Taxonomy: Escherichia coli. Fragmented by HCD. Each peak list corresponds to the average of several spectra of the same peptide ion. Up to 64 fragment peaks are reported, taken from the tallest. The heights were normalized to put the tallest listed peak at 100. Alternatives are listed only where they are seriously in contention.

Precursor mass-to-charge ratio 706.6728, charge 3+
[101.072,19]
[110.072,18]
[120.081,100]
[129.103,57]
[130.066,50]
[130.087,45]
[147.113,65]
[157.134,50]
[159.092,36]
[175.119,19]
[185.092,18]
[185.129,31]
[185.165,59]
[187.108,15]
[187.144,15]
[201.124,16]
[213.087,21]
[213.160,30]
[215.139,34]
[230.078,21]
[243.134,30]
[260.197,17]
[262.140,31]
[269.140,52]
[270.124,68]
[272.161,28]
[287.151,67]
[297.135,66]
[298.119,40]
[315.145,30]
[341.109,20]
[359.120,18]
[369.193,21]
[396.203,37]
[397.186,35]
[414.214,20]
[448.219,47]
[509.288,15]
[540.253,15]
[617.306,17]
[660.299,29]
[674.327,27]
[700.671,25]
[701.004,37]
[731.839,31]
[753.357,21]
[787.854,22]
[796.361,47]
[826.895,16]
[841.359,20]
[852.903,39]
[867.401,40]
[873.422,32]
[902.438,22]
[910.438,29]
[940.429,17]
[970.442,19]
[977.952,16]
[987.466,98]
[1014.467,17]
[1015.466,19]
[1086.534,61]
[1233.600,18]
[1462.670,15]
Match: QWVIEDNFVNGRPDWDK (prob. 99%)
Modifications: none | Theoretical neutral mass: 2116.9967 Da | Matched intensity: 77% | Cleavages seen: 13 of 16 | Residues whose order the peaks leave open: Q1-W2, G11-R12, P13-D14
Peak identities:
y1: 147.11
y2: 262.14
y3: 448.22
y5: 660.30
y7: 873.42
y8: 987.47
y9: 1086.53
y10: 1233.60
y10^2: 617.31
y11^2: 674.33
y12: 1462.67
y12^2: 731.84
y13^2: 796.36
y14^2: 852.90
y15^2: 902.44
b2: 315.15
b3: 414.21
y1-H2O: 129.10
y1-NH3: 130.09
y8-NH3: 970.44
y13-NH3^2: 787.85
b2-H2O: 297.14
b2-NH3: 298.12
b3-H2O: 396.20
b3-NH3: 397.19
b4-H2O: 509.29
b6-H2O: 753.36
b7-H2O: 867.40
b8-H2O: 1014.47
b14-H2O^2: 826.90
a1: 101.07
a2: 287.15
precursor-H2O^3: 700.67
precursor-NH3^3: 701.00
PD-CO internal: 185.09
VI-CO internal: 185.17
PD internal: 213.09
VI internal: 213.16
IE-CO internal: 215.14
DN internal: 230.08
IE internal: 243.13
EDN-H2O internal: 341.11
EDN internal: 359.12
RPD internal: 369.19
imm. F: 120.08
imm. W: 159.09
b8-H2O+i: 1015.47